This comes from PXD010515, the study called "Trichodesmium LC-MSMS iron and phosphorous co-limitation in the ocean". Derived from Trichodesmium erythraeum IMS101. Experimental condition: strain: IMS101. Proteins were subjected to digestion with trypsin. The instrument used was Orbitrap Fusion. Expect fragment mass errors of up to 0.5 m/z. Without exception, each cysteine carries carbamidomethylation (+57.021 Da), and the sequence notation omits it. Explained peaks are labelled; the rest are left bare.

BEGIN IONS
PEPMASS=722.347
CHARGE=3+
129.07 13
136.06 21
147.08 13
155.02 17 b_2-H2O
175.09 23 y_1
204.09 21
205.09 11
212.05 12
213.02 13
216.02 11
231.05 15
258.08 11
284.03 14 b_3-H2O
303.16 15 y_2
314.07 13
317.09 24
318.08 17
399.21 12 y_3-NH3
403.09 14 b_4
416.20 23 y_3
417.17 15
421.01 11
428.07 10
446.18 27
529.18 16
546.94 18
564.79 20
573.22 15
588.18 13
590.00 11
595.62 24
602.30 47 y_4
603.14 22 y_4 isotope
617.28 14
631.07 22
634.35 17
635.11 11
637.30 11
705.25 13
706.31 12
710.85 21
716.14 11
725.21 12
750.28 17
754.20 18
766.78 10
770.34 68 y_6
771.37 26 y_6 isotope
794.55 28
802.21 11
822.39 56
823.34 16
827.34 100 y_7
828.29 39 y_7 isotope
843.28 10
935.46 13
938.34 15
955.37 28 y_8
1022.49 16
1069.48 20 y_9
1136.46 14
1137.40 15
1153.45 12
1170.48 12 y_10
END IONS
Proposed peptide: ATETFTSQETNQGPAWLQR
Match probability: 99%
Runners-up: nothing close
Modifications: none; Monoisotopic mass: 2164.0185 Da; Intensity explained: 38%; Backbone bonds with an ion: 10 of 18; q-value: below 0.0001; Protein match: Uncharacterized protein (Tery_3354, Q10Z68); Location: 78-96; Taxon: Trichodesmium erythraeum; Observed mass: 2164.019 Da